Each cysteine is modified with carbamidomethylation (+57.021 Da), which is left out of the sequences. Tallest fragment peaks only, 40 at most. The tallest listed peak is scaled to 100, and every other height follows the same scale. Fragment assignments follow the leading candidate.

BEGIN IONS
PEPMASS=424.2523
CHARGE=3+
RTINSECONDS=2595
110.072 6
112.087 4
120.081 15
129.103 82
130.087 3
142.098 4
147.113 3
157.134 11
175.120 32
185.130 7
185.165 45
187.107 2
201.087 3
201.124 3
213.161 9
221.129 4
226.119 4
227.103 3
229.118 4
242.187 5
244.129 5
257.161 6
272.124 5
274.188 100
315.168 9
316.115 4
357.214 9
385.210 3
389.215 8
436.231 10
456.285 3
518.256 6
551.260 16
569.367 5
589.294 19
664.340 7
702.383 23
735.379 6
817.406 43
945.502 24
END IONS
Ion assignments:
y1 +R	175.12
y2 +V	274.19
y3 +D	389.22
y4 +E	518.26
y5 +A	589.29
y6 +I	702.38
y7 +D	817.41
y8 +K	945.50
b2 +IV	213.16
b5 +IKD	569.37
y2-17	257.16
a2	185.17
int. IA-28	157.13
int. IA	185.13
int. AE	201.09
int. DI-28	201.12
int. DI	229.12
int. IK	242.19
int. KD	244.13
int. AED	316.12
int. IKD	357.21
int. VIKD	456.29
immonium R-17	112.09
Suggested sequence: IVIKDIAEDVR
Confidence in the match: 0.99
Molecular formula: C56H99N15O18; Calculated mass: 1269.7293 Da; Intensity explained: 68%; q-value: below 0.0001; Residues whose order the peaks leave open: I1-V2

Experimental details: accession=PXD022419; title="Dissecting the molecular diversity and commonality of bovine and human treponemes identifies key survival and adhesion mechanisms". Recorded for this sample: material: cell pellet. Proteolysis was carried out with trypsin. Source instrument: Q Exactive.